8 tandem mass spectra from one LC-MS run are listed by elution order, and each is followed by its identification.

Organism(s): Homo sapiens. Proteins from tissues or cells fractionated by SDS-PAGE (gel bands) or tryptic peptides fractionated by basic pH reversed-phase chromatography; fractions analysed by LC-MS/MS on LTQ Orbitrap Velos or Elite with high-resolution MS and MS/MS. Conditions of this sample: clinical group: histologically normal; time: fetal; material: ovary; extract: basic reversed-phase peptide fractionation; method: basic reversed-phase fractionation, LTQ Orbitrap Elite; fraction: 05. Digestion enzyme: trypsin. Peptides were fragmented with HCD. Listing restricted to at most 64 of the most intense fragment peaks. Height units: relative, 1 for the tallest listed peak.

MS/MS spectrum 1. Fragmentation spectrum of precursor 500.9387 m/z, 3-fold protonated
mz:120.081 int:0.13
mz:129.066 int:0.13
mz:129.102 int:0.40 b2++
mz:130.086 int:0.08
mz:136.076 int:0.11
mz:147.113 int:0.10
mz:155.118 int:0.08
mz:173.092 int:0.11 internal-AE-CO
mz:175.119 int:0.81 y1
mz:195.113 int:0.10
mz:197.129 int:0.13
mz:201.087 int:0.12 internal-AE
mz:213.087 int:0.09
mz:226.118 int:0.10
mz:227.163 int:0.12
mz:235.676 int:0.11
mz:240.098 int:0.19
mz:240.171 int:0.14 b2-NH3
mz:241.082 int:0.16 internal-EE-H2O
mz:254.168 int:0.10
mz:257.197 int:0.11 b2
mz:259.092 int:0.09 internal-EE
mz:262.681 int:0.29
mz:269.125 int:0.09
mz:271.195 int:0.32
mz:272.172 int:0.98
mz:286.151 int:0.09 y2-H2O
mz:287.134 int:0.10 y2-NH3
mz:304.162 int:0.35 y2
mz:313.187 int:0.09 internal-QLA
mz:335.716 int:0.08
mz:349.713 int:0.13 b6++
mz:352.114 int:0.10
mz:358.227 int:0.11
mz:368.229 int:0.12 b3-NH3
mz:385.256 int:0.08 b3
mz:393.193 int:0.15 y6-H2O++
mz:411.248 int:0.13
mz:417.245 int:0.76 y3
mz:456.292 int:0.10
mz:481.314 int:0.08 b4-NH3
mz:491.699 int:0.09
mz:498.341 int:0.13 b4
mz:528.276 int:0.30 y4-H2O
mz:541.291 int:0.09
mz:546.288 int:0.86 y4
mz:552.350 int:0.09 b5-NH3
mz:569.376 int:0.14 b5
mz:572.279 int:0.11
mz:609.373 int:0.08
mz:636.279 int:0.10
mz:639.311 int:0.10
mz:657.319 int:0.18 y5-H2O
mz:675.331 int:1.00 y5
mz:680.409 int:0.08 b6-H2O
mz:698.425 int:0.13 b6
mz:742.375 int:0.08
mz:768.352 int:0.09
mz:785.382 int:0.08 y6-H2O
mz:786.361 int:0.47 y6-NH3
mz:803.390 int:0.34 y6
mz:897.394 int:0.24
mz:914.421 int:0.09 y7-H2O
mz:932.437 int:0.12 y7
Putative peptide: KKQLAEQEELER
Posterior probability: 0.99
Modifications: none
Elemental formula: C63H109N19O23
Monoisotopic mass: 1499.7944 Da

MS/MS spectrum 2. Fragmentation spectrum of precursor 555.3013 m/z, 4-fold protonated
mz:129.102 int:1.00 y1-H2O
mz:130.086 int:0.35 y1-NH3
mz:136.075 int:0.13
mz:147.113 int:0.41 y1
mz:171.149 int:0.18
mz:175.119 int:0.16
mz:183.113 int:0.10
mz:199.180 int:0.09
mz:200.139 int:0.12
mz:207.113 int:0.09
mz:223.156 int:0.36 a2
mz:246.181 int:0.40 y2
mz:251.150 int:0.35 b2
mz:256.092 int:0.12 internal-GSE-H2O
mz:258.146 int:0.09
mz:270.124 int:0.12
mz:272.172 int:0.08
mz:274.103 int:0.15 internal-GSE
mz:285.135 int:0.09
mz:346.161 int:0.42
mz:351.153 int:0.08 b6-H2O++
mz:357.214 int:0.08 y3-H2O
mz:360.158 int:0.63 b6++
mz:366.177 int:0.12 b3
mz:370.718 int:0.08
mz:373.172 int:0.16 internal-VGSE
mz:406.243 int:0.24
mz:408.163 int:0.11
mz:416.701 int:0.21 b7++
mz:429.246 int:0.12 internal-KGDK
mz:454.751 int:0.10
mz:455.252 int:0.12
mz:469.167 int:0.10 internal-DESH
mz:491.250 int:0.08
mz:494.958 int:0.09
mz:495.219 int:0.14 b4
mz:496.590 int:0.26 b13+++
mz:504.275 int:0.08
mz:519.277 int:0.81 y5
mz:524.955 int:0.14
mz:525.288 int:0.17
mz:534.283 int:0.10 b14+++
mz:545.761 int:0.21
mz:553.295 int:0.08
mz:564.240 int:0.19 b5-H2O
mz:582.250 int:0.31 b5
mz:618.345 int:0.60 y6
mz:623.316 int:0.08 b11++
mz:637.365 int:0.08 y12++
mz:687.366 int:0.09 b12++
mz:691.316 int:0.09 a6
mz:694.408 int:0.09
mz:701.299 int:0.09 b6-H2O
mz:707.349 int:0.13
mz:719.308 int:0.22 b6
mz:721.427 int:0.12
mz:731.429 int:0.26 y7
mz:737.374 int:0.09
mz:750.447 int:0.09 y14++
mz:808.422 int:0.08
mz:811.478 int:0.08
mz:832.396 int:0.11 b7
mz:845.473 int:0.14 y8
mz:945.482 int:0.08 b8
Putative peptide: HLDESHLLKGDKNLVGSEVK
Posterior probability: 0.99
Modifications: none
Elemental formula: C96H160N28O32
Monoisotopic mass: 2217.1753 Da

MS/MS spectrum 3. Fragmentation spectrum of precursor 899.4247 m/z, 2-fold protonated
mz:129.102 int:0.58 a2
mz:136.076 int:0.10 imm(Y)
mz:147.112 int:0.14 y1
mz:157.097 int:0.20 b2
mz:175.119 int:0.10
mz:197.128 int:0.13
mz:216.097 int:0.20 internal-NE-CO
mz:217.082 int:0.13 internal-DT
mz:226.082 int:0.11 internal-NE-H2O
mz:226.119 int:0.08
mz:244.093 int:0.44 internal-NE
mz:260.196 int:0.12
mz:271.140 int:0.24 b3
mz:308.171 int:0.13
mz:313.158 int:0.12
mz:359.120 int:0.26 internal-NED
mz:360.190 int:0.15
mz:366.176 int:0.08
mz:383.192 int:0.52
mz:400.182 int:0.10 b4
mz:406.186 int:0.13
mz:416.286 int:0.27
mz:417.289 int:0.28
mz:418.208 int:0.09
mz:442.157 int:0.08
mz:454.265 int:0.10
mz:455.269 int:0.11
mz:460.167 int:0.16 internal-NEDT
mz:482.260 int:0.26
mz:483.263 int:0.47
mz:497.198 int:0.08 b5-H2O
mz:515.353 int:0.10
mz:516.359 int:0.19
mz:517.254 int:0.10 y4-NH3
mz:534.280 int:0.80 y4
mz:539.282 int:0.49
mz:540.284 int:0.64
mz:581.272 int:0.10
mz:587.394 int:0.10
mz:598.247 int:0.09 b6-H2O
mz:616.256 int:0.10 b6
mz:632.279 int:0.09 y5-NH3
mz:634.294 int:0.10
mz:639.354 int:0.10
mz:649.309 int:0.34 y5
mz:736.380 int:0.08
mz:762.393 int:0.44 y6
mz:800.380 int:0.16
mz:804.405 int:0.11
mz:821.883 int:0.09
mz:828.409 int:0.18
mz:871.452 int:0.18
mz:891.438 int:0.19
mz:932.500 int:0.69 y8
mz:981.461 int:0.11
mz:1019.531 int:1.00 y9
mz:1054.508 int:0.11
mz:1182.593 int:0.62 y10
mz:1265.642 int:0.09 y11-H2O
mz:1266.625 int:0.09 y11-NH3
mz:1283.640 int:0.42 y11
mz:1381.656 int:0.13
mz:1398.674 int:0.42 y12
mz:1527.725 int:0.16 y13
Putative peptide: GVNEDTYSGILDC(+57.02)ARK
Posterior probability: 0.99
Modifications: carbamidomethylation on C13
Elemental formula: C74H120N22O28S
Monoisotopic mass: 1796.8363 Da

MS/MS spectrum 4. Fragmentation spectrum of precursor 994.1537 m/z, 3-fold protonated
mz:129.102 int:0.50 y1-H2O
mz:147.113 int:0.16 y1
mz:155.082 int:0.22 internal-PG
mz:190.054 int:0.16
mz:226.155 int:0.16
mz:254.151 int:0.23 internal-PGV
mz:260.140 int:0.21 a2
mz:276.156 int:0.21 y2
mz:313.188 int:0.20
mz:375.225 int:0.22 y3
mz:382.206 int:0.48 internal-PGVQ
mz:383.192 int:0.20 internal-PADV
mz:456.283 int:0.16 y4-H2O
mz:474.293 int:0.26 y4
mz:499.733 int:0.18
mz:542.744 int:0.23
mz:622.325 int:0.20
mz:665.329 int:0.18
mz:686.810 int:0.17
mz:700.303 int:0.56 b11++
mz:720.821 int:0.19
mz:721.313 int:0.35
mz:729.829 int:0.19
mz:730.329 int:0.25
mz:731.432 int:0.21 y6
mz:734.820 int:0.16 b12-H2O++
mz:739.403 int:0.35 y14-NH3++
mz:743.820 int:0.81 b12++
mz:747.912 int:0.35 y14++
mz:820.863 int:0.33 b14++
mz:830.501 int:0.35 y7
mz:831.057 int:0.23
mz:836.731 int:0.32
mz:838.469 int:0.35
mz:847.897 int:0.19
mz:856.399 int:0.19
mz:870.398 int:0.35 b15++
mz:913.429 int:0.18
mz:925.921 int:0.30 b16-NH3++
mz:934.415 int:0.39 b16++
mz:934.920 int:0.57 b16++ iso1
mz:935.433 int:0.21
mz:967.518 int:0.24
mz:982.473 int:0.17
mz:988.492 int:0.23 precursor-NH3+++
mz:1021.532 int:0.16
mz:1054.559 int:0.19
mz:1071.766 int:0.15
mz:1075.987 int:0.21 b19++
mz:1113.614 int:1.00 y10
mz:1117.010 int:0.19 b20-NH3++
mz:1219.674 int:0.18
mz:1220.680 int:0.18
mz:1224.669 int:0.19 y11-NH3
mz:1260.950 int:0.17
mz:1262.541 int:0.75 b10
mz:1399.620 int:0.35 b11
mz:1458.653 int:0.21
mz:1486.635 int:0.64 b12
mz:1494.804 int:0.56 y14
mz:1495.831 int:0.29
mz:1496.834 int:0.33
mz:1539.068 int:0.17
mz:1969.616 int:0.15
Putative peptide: TWDWRETGTEHSPGVQPADVKEVVEK
Posterior probability: 0.90
Modifications: none
Elemental formula: C131H198N36O44
Monoisotopic mass: 2979.4363 Da

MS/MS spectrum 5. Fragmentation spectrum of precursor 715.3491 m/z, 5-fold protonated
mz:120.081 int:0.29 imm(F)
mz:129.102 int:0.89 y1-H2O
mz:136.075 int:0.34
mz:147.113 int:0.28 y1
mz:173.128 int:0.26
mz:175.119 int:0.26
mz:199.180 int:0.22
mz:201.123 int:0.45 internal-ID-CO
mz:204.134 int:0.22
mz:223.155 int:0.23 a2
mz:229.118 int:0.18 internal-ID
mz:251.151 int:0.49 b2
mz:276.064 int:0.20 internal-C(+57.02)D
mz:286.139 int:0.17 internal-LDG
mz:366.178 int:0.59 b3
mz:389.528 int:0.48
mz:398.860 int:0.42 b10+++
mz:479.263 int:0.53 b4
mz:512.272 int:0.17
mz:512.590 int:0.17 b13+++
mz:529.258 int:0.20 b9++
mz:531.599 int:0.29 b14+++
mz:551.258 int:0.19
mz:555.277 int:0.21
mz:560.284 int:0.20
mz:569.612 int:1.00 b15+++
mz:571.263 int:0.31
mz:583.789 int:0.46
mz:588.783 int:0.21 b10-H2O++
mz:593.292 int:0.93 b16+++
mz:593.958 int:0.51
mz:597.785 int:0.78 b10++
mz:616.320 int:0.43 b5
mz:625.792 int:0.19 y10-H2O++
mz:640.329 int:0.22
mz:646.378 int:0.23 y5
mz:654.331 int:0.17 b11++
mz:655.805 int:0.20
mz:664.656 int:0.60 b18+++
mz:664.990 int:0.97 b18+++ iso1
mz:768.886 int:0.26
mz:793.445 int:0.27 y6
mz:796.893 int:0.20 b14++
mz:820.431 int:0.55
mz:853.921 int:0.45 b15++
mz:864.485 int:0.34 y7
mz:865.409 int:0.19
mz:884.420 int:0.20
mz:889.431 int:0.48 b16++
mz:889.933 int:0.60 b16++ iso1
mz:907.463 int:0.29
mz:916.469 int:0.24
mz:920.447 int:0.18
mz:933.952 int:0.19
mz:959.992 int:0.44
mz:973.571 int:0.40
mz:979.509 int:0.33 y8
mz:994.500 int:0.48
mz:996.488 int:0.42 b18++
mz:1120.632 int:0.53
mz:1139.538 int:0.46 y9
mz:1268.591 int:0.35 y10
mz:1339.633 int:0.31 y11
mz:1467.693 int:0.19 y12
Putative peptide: HIDIHPENTHILDGNAVDLQAEC(+57.02)DAFEEKIK selected as M+1
Posterior probability: 0.90
Modifications: carbamidomethylation on C23
Elemental formula: C154H239N43O53S
Monoisotopic mass: 3570.7049 Da

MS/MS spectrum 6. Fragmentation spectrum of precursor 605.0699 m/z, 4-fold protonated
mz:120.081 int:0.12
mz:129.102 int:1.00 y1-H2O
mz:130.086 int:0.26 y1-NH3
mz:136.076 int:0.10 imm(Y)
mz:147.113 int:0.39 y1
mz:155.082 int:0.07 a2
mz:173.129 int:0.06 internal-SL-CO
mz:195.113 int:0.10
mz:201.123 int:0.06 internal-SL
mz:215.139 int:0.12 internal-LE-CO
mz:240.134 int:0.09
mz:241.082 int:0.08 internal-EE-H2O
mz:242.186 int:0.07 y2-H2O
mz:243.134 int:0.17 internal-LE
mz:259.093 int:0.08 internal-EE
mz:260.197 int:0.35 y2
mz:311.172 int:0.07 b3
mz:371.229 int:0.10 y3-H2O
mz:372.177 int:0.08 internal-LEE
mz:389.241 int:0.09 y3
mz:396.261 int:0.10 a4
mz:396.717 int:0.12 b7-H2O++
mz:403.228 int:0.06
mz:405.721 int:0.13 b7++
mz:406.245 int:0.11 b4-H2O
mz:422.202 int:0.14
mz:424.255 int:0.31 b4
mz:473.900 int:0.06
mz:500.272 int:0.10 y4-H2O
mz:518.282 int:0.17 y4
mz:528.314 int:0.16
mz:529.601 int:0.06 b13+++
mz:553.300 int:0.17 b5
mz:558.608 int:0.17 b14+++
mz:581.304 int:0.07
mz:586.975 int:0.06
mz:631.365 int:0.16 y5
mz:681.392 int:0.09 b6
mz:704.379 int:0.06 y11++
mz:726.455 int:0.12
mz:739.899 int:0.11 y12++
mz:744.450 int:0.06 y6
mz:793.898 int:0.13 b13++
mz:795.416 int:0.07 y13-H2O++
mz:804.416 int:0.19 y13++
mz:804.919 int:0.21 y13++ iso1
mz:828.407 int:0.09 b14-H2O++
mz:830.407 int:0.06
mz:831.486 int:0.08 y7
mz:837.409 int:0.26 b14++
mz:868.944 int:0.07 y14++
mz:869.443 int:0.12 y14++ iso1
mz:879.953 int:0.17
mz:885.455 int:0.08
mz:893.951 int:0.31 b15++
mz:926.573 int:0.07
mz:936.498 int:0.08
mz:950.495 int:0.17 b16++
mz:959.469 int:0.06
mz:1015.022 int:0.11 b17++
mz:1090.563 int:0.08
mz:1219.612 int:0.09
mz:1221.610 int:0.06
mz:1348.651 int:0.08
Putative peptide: (-17.03)-QAKLEKEEAERYQSLLEELK
Posterior probability: 0.99
Modifications: cyclisation to pyroglutamate on the N-terminus
Elemental formula: C106H173N27O37
Monoisotopic mass: 2416.2486 Da

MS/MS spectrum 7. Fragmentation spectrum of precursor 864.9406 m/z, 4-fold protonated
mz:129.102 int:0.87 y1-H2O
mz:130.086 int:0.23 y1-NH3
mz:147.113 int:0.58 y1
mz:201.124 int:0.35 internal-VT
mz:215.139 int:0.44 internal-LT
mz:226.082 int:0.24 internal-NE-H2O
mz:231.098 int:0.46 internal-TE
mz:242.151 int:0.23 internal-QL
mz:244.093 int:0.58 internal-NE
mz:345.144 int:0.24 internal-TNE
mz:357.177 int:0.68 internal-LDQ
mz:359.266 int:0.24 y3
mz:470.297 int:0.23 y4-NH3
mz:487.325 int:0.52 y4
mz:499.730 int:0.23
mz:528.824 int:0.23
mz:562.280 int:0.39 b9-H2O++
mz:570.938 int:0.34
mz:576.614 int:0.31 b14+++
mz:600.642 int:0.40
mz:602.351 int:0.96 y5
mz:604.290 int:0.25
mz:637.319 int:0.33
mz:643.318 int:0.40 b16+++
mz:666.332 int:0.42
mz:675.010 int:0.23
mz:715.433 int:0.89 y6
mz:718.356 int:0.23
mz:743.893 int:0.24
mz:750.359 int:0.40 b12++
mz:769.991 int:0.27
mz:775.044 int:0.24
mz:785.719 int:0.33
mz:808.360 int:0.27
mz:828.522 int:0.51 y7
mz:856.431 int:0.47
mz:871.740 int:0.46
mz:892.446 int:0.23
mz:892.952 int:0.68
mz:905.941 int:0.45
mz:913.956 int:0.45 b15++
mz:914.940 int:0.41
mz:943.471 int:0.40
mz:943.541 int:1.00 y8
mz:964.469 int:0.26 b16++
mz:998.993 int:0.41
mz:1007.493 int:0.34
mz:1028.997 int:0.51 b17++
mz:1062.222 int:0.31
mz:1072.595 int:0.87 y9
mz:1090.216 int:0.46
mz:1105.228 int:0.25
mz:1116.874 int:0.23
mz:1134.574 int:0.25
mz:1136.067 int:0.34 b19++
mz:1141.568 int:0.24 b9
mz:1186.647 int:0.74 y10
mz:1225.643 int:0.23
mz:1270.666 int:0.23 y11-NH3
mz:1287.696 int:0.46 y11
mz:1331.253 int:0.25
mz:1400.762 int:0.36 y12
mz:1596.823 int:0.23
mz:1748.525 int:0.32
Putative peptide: (+43.01)-KTDKPRQEDKDDLDVTELTNEDLLDQLVK
Posterior probability: 0.99
Modifications: carbamylation on the N-terminus
Elemental formula: C145H242N40O57
Monoisotopic mass: 3455.7268 Da

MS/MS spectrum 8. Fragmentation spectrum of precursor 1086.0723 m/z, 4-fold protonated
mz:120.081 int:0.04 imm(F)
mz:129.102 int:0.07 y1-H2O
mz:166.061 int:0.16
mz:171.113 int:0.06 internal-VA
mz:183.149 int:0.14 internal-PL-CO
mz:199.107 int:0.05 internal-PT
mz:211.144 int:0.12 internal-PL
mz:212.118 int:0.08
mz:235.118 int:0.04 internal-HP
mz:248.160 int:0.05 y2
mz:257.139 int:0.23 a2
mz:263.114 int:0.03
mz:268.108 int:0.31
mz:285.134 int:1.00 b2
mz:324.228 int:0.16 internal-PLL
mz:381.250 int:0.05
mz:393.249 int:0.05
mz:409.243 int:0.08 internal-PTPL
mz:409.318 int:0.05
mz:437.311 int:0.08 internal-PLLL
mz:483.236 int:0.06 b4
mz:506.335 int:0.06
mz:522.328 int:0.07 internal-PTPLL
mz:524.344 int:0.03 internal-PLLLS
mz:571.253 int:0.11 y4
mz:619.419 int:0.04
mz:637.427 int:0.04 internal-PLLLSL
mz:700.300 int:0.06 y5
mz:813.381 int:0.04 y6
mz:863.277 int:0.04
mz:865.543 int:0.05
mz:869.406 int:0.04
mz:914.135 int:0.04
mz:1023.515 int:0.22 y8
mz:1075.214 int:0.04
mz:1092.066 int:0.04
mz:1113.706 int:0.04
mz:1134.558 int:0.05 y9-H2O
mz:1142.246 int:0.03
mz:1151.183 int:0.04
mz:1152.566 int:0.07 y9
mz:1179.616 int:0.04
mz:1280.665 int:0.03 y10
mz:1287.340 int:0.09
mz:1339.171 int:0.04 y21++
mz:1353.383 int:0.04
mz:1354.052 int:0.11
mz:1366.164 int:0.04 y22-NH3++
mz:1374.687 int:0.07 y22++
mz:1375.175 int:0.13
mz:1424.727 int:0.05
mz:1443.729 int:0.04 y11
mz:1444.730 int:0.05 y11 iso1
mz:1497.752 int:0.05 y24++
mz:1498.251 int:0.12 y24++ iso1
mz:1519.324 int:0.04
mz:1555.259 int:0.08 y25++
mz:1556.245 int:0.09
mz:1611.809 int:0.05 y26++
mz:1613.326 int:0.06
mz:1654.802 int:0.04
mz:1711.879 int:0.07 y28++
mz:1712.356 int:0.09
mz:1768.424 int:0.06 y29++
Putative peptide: FHPTPLLLSLLDFVAPSRPFVVYC(+57.02)QYKEPLLEC(+57.02)YTK
Posterior probability: 0.90
Modifications: carbamidomethylation on C24 and carbamidomethylation on C33
Elemental formula: C206H310N46O53S2
Monoisotopic mass: 4340.2418 Da